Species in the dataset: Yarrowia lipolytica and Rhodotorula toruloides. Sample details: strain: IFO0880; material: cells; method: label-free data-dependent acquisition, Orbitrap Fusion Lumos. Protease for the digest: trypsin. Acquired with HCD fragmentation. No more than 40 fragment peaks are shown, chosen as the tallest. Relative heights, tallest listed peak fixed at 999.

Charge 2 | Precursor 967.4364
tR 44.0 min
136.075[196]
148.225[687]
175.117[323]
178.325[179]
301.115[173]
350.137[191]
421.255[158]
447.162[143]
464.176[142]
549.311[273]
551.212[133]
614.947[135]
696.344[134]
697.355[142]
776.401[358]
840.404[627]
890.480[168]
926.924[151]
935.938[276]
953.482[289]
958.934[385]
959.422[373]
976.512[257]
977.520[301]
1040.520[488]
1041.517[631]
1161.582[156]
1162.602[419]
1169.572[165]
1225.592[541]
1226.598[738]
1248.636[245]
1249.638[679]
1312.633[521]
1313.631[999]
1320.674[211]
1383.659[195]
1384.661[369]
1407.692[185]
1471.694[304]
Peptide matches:
1. YGENSASGQSLGSM[Oxidation]GAFVR	more likely than not
2. YGENSASGQSLGSM[Oxidation]GGFIR	less likely
The evidence is split between these peptides.
Assigned peaks (first sequence): 136.08 -> immonium Y; 175.12 -> y1; 301.12 -> int GEN; 350.14 -> b3; 421.26 -> y3; 464.18 -> b4; 549.31 -> y5; 551.21 -> b5; 696.34 -> y6; 776.40 -> y8-CH4SO; 840.40 -> y8; 953.48 -> y9; 958.93 -> precursor-NH3^2; 976.51 -> y10-CH4SO; 977.52 -> y10-CH4SO+i; 1040.52 -> y10; 1041.52 -> y10+i; 1225.59 -> y12; 1226.60 -> y12+i; 1248.64 -> y13-CH4SO; 1312.63 -> y13; 1383.66 -> y14